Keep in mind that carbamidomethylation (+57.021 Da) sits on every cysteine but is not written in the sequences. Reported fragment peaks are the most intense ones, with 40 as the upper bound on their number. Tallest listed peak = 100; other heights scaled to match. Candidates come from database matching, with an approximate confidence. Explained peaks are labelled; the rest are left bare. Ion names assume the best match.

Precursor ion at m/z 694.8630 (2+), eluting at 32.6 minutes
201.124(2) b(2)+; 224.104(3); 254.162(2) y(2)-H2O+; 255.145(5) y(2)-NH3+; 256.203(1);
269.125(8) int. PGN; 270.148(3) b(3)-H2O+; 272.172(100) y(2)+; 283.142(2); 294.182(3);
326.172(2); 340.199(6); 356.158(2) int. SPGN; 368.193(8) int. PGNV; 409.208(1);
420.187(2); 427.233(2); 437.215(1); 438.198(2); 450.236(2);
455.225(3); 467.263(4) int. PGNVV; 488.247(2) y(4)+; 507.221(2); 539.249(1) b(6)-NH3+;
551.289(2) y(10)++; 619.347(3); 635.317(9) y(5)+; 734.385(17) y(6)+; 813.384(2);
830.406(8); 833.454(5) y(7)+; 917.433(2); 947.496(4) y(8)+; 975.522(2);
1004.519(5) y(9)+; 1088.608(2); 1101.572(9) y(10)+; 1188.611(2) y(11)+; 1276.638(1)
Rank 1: LSSPGNVVFTDPR - almost certain
Mods: none | Chemical formula: C61H97N17O20 | Precursor error: +1.3 ppm | Share of listed intensity explained: 79% | Bonds covered: 9 of 12 | Measured neutral mass: 1387.711 Da | Residues the ladder does not order: L1-S2, T10-D11, P12-R13

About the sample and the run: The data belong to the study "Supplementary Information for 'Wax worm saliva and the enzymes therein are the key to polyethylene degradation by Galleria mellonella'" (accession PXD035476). Taxonomy: Galleria mellonella. The sample: material: saliva; time: larva; medium: beeswax. Proteolysis was carried out with trypsin. The measurements were made on Q Exactive HF.